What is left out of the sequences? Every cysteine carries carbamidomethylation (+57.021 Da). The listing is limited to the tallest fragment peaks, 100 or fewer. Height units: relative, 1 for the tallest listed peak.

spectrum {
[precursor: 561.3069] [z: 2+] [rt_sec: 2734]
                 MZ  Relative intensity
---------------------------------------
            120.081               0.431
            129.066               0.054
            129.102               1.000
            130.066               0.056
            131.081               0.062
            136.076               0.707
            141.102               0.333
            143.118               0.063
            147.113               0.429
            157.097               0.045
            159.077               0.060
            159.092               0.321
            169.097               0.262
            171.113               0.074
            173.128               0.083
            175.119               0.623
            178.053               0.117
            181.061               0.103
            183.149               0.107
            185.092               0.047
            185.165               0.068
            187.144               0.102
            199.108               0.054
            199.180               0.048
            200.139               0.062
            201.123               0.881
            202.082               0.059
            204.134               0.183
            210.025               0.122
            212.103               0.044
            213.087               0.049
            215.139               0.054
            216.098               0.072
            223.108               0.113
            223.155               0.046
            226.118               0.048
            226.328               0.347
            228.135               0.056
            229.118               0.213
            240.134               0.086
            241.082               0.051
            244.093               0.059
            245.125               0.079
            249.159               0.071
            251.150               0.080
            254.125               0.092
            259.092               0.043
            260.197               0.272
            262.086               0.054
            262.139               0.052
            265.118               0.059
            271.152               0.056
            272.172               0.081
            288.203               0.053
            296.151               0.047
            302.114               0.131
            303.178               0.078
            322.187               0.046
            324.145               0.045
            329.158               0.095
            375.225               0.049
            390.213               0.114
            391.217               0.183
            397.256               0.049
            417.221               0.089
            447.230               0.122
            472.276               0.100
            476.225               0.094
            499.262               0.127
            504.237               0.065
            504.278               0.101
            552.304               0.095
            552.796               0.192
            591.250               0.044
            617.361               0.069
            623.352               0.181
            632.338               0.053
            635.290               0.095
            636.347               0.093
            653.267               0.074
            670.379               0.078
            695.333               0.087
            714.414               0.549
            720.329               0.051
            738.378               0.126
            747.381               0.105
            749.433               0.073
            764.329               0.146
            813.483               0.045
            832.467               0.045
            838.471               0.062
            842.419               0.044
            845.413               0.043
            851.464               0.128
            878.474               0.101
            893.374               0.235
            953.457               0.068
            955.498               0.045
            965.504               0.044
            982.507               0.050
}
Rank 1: NRLDTFLSR (prob. 99%)
PTMs: none; Explained intensity: 17%; Bonds covered: 5 of 8; Neutral mass: 1120.599 Da
Fragment assignments: immonium F = 120.081, y1 = 175.119, y2-NH3 = 245.125, b2-NH3 = 254.125, b2 = 271.152, y5-H2O^2 = 303.178, b4 = 499.262, precursor-H2O^2 = 552.304, precursor-NH3^2 = 552.796, y5 = 623.352, y6 = 738.378, b6 = 747.381, y7 = 851.464

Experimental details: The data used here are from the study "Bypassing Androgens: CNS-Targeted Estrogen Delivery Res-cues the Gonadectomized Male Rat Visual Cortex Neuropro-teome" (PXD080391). The sample under study is from Rattus norvegicus. The study asks how androgen deprivation by orchiectomy changes the visual cortex proteome of male Brown Norway rats. It also tests whether brain-targeted estradiol delivery from DHED prodrug eye drops reverses these changes. The discovery comparison is intact (naive) versus orchiectomized rats, n=5 each; a second set compares orchiectomized rats given DHED or vehicle eye drops for 21 days. Conditions of this sample: strain: Brown Norway; material: visual cortex; treatment: orchiectomy. The protein sample was treated with trypsin for digestion. MS instrument: Orbitrap Exploris 480.